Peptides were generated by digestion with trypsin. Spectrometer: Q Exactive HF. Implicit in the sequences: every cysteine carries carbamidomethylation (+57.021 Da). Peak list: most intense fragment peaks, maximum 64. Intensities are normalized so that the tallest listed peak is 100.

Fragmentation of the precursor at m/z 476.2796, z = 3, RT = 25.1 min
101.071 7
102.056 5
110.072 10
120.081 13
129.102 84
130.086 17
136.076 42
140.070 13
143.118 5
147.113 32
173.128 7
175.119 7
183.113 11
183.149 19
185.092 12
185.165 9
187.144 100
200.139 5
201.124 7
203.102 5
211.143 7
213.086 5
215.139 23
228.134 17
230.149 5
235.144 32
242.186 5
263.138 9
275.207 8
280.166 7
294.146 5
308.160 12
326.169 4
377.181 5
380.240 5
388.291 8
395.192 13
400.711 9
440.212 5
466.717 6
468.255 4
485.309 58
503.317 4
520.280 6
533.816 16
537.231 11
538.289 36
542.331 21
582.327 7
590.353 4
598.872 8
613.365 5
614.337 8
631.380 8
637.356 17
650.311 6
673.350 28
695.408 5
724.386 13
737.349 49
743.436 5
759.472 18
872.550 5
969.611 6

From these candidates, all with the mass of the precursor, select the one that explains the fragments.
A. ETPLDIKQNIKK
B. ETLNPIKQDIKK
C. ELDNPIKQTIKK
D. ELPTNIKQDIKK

B; ETLNPIKQDIKK.

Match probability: 99%
Fragment assignments: 147.113 -> y1, 275.207 -> y2, 388.291 -> y3, 503.317 -> y4, 631.380 -> y5, 759.472 -> y6, 380.240 -> y6 2+, 872.550 -> y7, 969.611 -> y8, 485.309 -> y8 2+, 542.331 -> y9 2+, 598.872 -> y10 2+, 520.280 -> b9 2+, 129.102 -> y1-H2O, 130.086 -> y1-NH3, 613.365 -> y5-H2O, 533.816 -> y9-NH3 2+, 590.353 -> y10-NH3 2+, 213.086 -> b2-H2O, 326.169 -> b3-H2O, 440.212 -> b4-H2O, 102.056 -> a1, 203.102 -> a2, 582.327 -> int PIKQD, 695.408 -> int PIKQDI, 101.071 -> immonium Q